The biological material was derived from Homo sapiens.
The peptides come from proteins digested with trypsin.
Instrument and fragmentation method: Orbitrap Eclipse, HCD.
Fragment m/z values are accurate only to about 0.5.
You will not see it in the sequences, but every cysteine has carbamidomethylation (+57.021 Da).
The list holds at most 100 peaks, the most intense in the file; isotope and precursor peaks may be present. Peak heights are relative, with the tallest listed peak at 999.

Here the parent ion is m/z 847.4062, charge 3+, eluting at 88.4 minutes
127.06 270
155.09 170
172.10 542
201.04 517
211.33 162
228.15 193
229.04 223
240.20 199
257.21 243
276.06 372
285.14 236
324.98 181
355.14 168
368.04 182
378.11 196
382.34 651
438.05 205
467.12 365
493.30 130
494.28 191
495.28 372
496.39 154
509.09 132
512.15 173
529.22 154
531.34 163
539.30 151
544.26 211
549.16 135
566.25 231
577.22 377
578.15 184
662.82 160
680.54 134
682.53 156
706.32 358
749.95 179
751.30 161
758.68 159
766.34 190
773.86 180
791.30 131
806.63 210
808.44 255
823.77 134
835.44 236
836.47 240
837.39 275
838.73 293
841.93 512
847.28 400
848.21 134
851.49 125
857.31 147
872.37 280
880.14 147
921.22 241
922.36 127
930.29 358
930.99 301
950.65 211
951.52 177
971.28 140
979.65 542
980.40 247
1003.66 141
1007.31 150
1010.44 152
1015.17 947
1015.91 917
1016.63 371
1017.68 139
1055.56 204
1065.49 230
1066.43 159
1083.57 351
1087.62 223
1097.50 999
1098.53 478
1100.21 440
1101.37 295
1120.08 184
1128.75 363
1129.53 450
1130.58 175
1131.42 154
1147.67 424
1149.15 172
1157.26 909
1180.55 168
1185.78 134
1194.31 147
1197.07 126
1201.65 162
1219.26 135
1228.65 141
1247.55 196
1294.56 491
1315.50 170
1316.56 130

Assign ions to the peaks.
378.11: y3 +CAK, 493.30: y4 +D, 837.39: y7 +SQE, 1087.62: y9 +HI, 1201.65: y10 +N, 1315.50: y11 +N, 758.68: y13^2 +SI, 872.37: y15^2 +DI, 930.29: y16^2 +D, 979.65: y17^2 +V, 1015.17: y18^2 +A, 1100.21: y20^2 +GI, 1128.75: y21^2 +G, 172.10: b2 +GN, 285.14: b3 +L, 512.15: b6 +GGI, 682.53: b8 +AV, 155.09: b2-NH3, 494.28: b6-H2O, 495.28: b6-NH3, 566.25: b7-NH3, 257.21: a3, 496.39: b6-NH3 iso1, 1316.56: y11 iso1

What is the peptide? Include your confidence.
1. GNLGGIAVDDISINNHISQEDCAK | 0.99

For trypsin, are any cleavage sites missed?
No, none.

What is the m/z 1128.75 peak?
m/z 1128.75 is y21^2: the last 21 residues (GGIAVDDISINNHISQEDCAK), charge 2+.

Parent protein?
Neuropilin-1 (NRP1, O14786), residues 788 to 811.

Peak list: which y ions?
y3, y4, y7, y9, y10, y11, y13, y15, y16, y17, y18, y20 and y21.